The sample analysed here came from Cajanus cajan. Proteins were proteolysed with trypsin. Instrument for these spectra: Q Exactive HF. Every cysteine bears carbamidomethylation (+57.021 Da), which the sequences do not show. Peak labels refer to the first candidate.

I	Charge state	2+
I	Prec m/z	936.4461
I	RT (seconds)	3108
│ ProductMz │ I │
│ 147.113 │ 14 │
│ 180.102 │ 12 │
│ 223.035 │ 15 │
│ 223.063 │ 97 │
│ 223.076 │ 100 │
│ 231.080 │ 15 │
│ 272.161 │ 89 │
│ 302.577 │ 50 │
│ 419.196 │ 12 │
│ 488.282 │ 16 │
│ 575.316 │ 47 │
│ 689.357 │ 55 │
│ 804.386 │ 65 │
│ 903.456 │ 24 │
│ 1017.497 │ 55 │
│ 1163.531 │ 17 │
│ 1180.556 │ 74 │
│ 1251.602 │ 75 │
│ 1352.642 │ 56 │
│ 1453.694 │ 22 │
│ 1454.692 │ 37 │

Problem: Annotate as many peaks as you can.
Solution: 147.113 [y1+ +K], 488.282 [y5+], 575.316 [y6+ +S], 689.357 [y7+ +N], 804.386 [y8+ +D], 903.456 [y9+ +V], 1017.497 [y10+ +N], 1180.556 [y11+ +Y], 1251.602 [y12+ +A], 1352.642 [y13+ +T], 1453.694 [y14+ +T], 272.161 [b3+ +SAL], 419.196 [b4+ +M(+15.99)], 1163.531 [y11-NH3+], 1454.692 [y14+ iso1]

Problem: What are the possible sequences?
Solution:
1) SALM(+15.99)TTAYNVDNSGGNIK: 0.99